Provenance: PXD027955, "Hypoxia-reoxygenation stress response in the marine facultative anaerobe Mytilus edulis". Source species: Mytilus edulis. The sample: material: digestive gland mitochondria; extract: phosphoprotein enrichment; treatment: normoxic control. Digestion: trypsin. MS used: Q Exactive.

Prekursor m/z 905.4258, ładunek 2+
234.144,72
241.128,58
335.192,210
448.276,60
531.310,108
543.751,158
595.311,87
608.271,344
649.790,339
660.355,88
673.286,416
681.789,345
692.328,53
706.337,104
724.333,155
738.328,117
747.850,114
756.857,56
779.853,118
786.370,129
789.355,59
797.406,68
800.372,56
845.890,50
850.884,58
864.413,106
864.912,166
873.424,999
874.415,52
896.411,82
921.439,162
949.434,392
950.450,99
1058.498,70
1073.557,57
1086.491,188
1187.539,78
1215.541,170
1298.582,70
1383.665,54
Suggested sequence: TREGNDLYHEM[Oxidation]ITSK (99%)
Modified residues: oxidation on M11 | Molecular formula: C75H120N22O28S | Theoretical neutral mass: 1808.8363 Da | Matched intensity: 76% | Cleavages seen: 8 of 14 | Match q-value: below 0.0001 | Observed mass: 1808.837 Da | Order not fixed by the main ion series: T1-D6, S14-K15
Peaks accounted for: 234.144: y_2, 335.192: y_3, 448.276: y_4, 595.311: y_5, 673.286: b_6, 786.370: b_7, 949.434: b_8, 1086.491: b_9, 543.751: b_9^2, 1215.541: b_10, 608.271: b_10^2, 681.789: b_11^2, 738.328: b_12^2, 531.310: y_5-CH4SO, 660.355: y_6-CH4SO, 706.337: y_6-H2O, 1073.557: y_9-CH4SO, 845.890: y_14-H2O^2, 241.128: b_2-NH3, 779.853: b_13-H2O^2, 921.439: a_8, 1058.498: a_9, 1187.539: a_10, 873.424: p-CH4SO^2, 896.411: p-H2O^2